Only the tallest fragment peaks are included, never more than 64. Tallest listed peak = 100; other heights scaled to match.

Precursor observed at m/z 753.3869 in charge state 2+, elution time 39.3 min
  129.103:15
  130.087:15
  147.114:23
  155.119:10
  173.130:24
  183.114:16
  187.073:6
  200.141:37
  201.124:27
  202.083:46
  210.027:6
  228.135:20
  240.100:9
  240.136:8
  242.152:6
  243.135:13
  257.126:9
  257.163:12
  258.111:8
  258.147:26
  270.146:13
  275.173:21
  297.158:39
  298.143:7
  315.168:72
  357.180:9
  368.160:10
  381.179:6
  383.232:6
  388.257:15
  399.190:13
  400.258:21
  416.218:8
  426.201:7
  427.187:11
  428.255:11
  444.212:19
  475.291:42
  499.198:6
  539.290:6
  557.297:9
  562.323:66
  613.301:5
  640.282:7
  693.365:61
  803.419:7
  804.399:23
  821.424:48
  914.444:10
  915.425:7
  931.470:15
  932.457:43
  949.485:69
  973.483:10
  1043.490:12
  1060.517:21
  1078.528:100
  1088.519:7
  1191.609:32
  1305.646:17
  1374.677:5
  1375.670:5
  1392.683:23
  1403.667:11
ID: ISNLEQQMSSLQK, 0.99
Chemical formula: C62H108N18O23S; Calculated monoisotopic mass: 1504.7555 Da; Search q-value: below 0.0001; From protein: Golgin subfamily A member 2 (LOC113501252, A0A7E5WBU3)
Ions assigned:
  129.103:15 = y1-H2O
  130.087:15 = y1-NH3
  147.114:23 = y1
  155.119:10 = ?
  173.130:24 = a2
  183.114:16 = b2-H2O
  187.073:6 = ?
  200.141:37 = int. NL-CO
  201.124:27 = b2
  202.083:46 = int. SN
  210.027:6 = ?
  228.135:20 = int. NL
  240.100:9 = int. EQ-H2O
  240.136:8 = ?
  242.152:6 = int. LQ
  243.135:13 = int. LE
  257.126:9 = int. QQ
  257.163:12 = y2-H2O
  258.111:8 = int. EQ
  258.147:26 = y2-NH3
  270.146:13 = ?
  275.173:21 = y2
  297.158:39 = b3-H2O
  298.143:7 = b3-NH3
  315.168:72 = b3
  357.180:9 = int. NLE
  368.160:10 = ?
  381.179:6 = ?
  383.232:6 = ?
  388.257:15 = y3
  399.190:13 = ?
  400.258:21 = a4
  416.218:8 = int. SSLQ
  426.201:7 = ?
  427.187:11 = ?
  428.255:11 = b4
  444.212:19 = int. SNLE
  475.291:42 = y4
  499.198:6 = ?
  539.290:6 = b5-H2O
  557.297:9 = b5
  562.323:66 = y5
  613.301:5 = ?
  640.282:7 = ?
  693.365:61 = y6
  803.419:7 = y7-H2O
  804.399:23 = y7-NH3
  821.424:48 = y7
  914.444:10 = ?
  915.425:7 = ?
  931.470:15 = y8-H2O
  932.457:43 = y8-NH3
  949.485:69 = y8
  973.483:10 = ?
  1043.490:12 = ?
  1060.517:21 = y9-H2O
  1078.528:100 = y9
  1088.519:7 = ?
  1191.609:32 = y10
  1305.646:17 = y11
  1374.677:5 = y12-H2O
  1375.670:5 = y12-NH3
  1392.683:23 = y12
  1403.667:11 = ?

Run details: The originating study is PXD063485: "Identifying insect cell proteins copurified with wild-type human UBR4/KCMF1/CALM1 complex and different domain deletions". Sample organism: Trichoplusia ni. Sample details: strain: High Five cells; material: purified recombinant human UBR4/KCMF1/CALM1 complex with copurified insect proteins; extract: HisTrap affinity and size-exclusion purification. The protein sample was treated with trypsin for digestion. MS/MS on Orbitrap Exploris 480, fragmentation by HCD.